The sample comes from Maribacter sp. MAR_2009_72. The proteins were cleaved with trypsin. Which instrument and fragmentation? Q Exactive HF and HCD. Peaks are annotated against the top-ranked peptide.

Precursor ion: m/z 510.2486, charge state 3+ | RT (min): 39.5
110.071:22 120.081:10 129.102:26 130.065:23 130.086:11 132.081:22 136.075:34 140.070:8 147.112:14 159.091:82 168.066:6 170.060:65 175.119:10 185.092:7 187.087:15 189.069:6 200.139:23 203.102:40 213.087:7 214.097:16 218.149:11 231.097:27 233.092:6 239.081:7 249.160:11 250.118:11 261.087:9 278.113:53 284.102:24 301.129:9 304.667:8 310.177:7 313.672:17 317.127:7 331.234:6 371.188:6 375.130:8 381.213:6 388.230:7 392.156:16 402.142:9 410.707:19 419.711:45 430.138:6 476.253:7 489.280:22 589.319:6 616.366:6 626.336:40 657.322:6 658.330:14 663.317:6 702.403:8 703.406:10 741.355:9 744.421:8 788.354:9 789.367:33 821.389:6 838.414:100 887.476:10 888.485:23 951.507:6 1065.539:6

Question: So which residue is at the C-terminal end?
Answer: Arginine [R].

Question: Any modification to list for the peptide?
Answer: No.

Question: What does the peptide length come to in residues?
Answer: It has 12 residues.

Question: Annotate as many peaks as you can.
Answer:
- 175.119: y1 +R
- 388.230: y3 +VN
- 489.280: y4 +T
- 626.336: y5 +H
- 313.672: y5(2+)
- 741.355: y6 +D
- 371.188: y6(2+)
- 838.414: y7 +P
- 419.711: y7(2+)
- 951.507: y8 +I
- 476.253: y8(2+)
- 1065.539: y9 +N
- 301.129: b2 +WN
- 304.667: y5-18(2+)
- 821.389: y7-17
- 410.707: y7-18(2+)
- 663.317: y11-17(2+)
- 284.102: b2-17
- 185.092: internal PD-28
- 213.087: internal PD
- 250.118: internal NY-28
- 278.113: internal NY
- 392.156: internal NYN
- 110.071: imm. H
- 136.075: imm. Y
- 159.091: imm. W

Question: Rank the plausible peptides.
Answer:
- WNYNIPDHTVNR, probability 99%

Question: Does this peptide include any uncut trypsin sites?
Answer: Missed cleavages: none.

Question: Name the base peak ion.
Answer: m/z 838.414 is y7: the last 7 residues (PDHTVNR), charge 1+.

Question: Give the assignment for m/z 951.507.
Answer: Identity of m/z 951.507: y8 - the last 8 residues (IPDHTVNR), charge 1+.